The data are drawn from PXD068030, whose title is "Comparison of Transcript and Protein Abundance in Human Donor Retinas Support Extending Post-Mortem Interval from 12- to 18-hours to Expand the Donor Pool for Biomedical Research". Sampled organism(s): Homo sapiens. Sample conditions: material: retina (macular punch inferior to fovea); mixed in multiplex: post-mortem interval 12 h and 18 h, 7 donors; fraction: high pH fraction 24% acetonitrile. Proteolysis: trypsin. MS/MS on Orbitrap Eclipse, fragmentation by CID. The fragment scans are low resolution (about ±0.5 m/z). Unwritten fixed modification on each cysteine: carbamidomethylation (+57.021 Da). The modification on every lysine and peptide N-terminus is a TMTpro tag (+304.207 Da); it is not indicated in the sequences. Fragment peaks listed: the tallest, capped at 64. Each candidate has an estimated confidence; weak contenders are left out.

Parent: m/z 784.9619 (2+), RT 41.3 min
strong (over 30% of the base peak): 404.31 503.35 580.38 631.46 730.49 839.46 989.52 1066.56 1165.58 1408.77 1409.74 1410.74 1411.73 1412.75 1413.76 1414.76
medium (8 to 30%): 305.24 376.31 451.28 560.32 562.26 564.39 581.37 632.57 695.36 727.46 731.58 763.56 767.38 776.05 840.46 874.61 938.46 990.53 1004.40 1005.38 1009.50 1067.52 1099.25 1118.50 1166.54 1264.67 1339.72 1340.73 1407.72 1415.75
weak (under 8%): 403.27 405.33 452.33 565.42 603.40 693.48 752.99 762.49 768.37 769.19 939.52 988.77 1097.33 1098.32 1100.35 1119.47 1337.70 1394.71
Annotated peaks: a1 at 376.31, b1 at 404.31, b1 iso1 at 405.33, y1 at 451.28, y1 iso1 at 452.33, b2 at 503.35, b3 at 560.32, y2-H2O at 562.26, y2 at 580.38, y2 iso1 at 581.37, a4 at 603.40, b4 at 631.46, b4 iso1 at 632.57, y3 at 695.36, b5 at 730.49, b5 iso1 at 731.58, p-H2O^2+ at 776.05, y5 at 839.46, y5 iso1 at 840.46, b7 at 874.61, y6 at 938.46, y6 iso1 at 939.52, b8 at 989.52, b8 iso1 at 990.53, y7 at 1009.50, y8 at 1066.56, y8 iso1 at 1067.52, b9 at 1118.50, b9 iso1 at 1119.47, y9 at 1165.58, y9 iso1 at 1166.54
Top candidate: VVGAVGSDEK
How sure: confident
Runners-up: none found
Modified residues: only the fixed ones | Monoisotopic mass: 1567.9067 Da | Precursor error: +1.6 ppm | Explained intensity: 60% | Cleavages seen: 8 of 9 | Source protein: Prostaglandin reductase 1 (PTGR1, Q14914) | Protein positions: 169-178 | Stretches of unproven order: G6-S7